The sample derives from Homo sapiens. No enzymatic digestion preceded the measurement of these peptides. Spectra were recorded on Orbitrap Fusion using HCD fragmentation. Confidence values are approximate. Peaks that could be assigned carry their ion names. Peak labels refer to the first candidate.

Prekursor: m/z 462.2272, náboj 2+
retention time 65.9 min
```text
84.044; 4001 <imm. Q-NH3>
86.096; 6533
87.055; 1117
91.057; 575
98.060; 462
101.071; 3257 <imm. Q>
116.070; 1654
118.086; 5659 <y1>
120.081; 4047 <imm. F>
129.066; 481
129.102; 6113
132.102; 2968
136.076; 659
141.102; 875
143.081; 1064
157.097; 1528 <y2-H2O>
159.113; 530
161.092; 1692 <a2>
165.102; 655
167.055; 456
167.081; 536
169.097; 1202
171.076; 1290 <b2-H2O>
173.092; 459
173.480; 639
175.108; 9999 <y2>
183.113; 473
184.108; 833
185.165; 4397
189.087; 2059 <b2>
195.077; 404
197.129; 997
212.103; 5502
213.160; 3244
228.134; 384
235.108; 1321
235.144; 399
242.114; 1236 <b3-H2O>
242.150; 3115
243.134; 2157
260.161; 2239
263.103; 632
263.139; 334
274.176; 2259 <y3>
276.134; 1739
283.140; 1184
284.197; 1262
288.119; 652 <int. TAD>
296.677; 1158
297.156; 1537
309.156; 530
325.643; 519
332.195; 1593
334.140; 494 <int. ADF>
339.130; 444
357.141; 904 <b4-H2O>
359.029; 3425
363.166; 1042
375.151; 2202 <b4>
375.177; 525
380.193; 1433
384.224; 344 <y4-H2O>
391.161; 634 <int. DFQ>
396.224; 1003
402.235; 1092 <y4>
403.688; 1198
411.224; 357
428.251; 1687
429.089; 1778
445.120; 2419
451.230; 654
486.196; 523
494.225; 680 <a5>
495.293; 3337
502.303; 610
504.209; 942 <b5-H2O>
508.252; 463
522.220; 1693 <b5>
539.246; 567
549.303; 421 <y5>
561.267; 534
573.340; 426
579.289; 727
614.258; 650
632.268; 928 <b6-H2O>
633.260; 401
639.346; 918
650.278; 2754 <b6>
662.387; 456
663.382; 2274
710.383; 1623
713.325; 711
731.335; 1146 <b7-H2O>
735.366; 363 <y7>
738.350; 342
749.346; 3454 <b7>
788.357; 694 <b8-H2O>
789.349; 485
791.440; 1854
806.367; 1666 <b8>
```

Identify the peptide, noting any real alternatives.
STADFQVGV (confidence 0.99)
Probably co-isolated: VIAPNPAQL/2 at m/z 461.77, with 132.102: y1, 213.160: b2, 260.161: y2, 284.197: b3, 428.251: y4, 495.293: b5, 639.346: y6, 663.382: b7, 710.383: y7, 791.440: b8